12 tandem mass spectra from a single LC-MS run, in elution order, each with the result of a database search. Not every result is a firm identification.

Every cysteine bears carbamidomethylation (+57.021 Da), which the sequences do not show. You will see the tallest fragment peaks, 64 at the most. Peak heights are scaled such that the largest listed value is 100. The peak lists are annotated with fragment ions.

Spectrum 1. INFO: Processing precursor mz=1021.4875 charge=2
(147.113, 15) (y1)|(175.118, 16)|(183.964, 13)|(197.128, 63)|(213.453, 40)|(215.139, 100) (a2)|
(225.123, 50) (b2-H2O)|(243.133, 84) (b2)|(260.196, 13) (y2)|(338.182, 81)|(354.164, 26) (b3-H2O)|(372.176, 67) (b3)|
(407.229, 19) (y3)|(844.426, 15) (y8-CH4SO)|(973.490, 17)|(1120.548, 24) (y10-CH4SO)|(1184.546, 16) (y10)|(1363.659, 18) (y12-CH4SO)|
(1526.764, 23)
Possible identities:
1. EIELEDKFENMGAQM[+15.9949]LK with an M+1 precursor, possible, 60%
2. EIELEDKFENM[+15.9949]GAQMLK with an M+1 precursor, unlikely, 30%

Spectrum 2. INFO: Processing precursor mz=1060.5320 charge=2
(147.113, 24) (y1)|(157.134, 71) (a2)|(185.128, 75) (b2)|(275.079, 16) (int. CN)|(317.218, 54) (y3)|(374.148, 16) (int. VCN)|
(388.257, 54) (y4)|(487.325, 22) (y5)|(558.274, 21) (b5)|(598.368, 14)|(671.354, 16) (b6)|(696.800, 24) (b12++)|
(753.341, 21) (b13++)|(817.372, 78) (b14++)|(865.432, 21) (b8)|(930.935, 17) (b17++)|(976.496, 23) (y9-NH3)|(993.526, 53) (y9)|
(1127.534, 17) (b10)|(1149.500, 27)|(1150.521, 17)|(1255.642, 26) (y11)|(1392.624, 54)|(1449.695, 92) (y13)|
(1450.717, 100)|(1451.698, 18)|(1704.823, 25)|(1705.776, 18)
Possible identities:
1. AIVCNIGHFDNEIQVAGLK, carrying a sodium ion in place of a proton (+21.982 Da) at an undetermined site, probable, 90%

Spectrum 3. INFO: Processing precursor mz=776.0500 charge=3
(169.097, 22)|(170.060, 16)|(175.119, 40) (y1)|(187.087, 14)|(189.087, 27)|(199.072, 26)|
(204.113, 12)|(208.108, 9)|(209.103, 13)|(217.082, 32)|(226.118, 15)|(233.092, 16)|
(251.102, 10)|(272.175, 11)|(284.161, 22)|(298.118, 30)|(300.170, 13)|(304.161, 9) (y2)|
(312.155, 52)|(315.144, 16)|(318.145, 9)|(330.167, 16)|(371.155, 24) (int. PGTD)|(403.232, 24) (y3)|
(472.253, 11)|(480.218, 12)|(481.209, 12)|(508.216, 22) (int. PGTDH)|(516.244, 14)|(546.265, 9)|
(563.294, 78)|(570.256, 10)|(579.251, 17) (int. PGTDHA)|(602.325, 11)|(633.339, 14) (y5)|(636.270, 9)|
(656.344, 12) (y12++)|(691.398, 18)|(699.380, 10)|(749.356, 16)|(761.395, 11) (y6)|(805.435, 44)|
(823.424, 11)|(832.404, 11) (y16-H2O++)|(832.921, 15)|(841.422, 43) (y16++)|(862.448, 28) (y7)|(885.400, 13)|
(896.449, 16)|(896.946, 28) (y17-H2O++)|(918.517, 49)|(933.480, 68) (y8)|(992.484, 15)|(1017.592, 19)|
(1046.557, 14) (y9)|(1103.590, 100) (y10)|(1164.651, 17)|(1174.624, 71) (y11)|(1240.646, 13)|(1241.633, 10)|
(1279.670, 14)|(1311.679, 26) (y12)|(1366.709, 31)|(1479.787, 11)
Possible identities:
1. DVLWQ[+0.9840]PGTDHAGIATQMVVER with an M+2 precursor, likely, 75%
2. DVLWQPGTDHAGIATQMVVER with an M+3 precursor, unlikely, 15%

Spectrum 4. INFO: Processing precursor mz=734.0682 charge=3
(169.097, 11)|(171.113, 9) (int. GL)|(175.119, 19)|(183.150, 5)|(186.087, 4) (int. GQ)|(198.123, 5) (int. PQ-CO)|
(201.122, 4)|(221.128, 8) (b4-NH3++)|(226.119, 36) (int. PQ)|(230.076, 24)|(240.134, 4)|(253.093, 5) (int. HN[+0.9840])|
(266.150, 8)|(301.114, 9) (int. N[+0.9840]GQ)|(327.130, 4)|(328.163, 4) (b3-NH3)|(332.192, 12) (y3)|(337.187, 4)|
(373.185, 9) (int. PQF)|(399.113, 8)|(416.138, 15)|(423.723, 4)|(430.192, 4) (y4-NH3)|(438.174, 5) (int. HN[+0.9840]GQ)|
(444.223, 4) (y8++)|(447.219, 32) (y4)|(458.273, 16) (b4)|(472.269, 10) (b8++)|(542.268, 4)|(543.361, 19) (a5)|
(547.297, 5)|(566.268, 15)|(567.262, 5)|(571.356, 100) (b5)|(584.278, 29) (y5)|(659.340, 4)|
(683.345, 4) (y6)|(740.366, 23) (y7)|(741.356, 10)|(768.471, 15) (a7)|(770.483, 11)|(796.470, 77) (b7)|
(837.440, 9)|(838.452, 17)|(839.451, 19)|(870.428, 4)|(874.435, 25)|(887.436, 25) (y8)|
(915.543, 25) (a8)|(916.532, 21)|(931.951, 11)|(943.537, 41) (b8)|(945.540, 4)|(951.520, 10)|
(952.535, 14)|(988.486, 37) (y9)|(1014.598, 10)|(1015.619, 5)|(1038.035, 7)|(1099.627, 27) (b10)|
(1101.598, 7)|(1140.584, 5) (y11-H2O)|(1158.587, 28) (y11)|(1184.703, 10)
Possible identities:
1. RSTILPQFVGLTFGVHN[+0.9840]GQK, probable, 95%

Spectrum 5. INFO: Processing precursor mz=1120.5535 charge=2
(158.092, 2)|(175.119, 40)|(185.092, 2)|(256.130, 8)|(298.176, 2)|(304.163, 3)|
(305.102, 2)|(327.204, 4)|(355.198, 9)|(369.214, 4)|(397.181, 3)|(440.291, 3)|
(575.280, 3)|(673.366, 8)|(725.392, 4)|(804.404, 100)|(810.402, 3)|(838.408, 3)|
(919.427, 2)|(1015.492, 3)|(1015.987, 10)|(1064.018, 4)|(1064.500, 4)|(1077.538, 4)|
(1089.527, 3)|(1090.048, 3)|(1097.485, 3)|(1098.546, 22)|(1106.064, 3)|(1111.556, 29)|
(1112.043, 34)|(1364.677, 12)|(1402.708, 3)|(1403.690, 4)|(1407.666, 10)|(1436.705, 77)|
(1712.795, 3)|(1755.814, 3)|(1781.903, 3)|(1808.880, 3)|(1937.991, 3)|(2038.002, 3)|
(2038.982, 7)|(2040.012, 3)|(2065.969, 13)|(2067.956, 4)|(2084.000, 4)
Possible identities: none found

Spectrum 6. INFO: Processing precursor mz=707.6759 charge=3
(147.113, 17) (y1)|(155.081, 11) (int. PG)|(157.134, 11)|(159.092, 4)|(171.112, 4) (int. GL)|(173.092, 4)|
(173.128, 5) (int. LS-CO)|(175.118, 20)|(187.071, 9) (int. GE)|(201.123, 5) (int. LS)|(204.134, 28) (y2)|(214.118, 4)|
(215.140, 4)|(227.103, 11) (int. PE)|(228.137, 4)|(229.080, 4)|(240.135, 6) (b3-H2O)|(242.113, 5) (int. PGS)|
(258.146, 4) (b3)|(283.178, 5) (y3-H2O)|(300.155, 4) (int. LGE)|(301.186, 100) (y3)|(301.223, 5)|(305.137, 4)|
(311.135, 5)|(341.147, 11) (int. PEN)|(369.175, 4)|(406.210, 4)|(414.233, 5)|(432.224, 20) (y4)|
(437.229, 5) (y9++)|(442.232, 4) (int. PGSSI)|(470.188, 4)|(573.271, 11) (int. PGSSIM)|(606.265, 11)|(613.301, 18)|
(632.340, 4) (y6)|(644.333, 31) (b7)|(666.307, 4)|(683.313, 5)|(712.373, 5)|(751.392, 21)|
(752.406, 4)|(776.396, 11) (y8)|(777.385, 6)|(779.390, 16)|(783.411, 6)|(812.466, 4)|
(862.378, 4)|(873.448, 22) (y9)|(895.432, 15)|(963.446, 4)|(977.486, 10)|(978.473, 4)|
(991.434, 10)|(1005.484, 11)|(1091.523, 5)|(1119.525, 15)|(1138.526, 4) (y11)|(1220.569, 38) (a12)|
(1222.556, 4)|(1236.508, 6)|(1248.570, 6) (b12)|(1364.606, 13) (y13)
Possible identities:
1. SGLGELSLPENEPGSSIMPGK with a sodium ion in place of a proton (+21.982 Da) (unlocalised), probable, 90%

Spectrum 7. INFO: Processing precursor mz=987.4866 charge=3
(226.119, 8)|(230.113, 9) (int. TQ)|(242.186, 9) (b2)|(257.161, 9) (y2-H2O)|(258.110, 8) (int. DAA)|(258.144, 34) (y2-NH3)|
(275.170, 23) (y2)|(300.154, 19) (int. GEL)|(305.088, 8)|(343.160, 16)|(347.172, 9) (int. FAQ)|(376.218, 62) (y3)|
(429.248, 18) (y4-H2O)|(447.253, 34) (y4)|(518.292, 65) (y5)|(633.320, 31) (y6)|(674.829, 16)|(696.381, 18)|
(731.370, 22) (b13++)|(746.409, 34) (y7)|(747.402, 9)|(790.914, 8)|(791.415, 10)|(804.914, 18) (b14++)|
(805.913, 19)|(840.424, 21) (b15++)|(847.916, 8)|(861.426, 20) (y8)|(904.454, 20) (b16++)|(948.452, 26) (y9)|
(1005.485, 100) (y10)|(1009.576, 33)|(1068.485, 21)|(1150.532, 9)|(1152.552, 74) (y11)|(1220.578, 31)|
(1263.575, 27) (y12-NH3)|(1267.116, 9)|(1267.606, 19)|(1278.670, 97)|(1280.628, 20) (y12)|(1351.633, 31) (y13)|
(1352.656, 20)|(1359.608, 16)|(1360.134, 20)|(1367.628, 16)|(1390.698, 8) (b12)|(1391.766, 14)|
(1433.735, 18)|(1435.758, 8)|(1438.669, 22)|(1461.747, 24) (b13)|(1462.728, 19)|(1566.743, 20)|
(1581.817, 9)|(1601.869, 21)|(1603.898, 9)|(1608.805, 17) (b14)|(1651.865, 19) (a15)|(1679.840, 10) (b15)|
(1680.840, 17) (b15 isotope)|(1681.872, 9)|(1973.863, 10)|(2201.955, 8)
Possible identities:
1. IKGELAQYREMAAFAQFGSDLDAATQK with an M+1 precursor, likely, 75%
2. IKGELAQYREMAAFAQ[+0.9840]FGSDLDAATQK, unlikely, 15%

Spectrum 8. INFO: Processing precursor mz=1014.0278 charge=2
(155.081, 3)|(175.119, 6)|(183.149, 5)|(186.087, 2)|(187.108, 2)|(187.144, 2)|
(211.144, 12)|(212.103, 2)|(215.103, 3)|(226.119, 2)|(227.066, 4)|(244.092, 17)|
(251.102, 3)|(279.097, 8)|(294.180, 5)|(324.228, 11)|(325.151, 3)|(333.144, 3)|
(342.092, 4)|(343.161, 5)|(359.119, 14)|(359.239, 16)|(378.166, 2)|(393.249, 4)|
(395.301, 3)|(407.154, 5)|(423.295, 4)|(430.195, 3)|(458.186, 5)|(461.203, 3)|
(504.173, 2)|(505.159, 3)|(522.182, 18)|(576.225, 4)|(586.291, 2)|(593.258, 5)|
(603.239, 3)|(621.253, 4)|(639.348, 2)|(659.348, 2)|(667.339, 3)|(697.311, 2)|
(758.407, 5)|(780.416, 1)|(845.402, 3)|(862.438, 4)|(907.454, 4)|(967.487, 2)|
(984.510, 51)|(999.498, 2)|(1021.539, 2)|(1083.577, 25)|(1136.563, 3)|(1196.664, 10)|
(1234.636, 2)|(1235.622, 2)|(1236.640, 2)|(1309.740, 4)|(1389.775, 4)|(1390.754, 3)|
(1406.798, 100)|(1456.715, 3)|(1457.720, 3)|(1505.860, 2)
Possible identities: unknown

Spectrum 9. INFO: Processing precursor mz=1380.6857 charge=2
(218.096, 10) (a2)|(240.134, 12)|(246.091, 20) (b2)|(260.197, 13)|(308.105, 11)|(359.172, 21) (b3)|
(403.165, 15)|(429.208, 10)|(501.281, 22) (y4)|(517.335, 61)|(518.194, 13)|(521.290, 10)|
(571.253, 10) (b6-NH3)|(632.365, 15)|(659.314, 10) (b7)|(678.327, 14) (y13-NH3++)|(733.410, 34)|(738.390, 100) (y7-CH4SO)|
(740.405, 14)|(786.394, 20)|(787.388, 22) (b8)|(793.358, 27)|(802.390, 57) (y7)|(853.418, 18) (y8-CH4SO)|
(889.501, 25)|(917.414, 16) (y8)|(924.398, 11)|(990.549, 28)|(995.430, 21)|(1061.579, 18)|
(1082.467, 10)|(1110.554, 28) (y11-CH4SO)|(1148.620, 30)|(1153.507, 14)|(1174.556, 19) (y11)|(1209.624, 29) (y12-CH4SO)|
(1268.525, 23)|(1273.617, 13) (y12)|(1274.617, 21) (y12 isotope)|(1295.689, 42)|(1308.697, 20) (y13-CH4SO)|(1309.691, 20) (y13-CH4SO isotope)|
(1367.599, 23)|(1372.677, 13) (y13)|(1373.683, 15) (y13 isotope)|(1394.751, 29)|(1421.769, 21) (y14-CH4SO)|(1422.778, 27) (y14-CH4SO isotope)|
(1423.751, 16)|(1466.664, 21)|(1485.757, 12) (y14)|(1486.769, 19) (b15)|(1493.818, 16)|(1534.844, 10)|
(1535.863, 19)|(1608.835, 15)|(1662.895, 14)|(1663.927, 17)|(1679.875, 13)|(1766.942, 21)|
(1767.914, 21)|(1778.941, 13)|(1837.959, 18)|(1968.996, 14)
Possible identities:
1. NMITGAAQMDGAILVVSAVDGPM[+15.9949]PQTR with an M+1 precursor, likely, 80%
2. NMITGAAQMDGAILVVSAVDGP[+15.9949]MPQTR with an M+1 precursor, unlikely, 10%

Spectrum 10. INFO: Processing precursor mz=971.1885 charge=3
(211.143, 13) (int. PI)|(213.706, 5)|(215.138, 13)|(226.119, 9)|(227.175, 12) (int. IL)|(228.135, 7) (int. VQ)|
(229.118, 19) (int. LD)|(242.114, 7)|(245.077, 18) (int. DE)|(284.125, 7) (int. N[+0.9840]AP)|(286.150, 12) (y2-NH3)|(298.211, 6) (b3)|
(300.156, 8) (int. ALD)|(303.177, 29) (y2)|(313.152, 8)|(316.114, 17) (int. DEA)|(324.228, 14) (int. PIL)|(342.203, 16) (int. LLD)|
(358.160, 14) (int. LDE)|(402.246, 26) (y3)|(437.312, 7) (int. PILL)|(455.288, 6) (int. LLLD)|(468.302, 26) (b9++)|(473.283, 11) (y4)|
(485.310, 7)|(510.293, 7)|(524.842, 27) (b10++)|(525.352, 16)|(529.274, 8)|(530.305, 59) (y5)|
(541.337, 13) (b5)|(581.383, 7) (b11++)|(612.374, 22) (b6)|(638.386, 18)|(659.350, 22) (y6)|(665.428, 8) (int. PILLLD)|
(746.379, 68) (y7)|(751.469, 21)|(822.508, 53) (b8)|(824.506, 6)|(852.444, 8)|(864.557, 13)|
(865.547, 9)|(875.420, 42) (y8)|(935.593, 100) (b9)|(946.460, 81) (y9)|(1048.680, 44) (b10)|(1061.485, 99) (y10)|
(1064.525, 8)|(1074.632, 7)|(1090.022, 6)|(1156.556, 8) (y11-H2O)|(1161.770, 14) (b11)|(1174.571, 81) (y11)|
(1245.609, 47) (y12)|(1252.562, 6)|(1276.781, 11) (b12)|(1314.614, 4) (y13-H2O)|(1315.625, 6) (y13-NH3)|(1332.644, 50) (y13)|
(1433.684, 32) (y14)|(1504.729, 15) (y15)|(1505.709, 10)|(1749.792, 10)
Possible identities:
1. AILKN[+0.9840]APILLLDEATSALDAESEGAVQR with an M+2 precursor, probable, 90%

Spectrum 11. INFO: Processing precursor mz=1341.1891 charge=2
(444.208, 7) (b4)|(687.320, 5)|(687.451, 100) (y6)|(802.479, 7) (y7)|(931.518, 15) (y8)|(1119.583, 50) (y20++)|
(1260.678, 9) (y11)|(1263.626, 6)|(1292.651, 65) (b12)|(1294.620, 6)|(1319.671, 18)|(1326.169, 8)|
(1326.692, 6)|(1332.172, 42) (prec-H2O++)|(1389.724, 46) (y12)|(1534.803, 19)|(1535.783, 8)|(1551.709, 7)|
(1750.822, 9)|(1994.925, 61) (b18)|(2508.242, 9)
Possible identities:
1. SLQDIIAILGMDELSEEDKLTVAR, carrying a sodium ion in place of a proton (+21.982 Da) at an undetermined site, possible, 40%

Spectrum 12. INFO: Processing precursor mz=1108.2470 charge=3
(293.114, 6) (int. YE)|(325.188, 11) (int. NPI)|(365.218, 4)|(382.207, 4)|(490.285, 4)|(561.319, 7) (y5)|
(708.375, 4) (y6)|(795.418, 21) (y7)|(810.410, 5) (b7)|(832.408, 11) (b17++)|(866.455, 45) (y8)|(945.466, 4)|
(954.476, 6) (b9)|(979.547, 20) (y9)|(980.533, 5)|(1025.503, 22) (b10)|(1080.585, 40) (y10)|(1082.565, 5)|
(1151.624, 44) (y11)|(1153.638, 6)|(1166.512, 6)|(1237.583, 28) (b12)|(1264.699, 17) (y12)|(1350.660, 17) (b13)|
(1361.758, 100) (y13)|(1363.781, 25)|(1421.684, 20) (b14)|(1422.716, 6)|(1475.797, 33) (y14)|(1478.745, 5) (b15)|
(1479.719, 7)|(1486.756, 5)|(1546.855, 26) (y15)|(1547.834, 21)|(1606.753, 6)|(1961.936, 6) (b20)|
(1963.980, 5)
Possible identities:
1. ALYEPVHGSAPDIAGQGLANPIATIASFGMALR[+14.0157], likely, 80%

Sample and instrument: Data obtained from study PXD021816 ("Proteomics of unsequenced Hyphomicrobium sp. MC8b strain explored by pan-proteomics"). The sample derives from Hyphomicrobium sp. MC8b. Sample conditions: strain: MC8b; material: cells; medium: mineral minimal medium; time: exponential phase; genome: PRJEB40967. Cleaved with trypsin. Spectrometer: Q Exactive HF.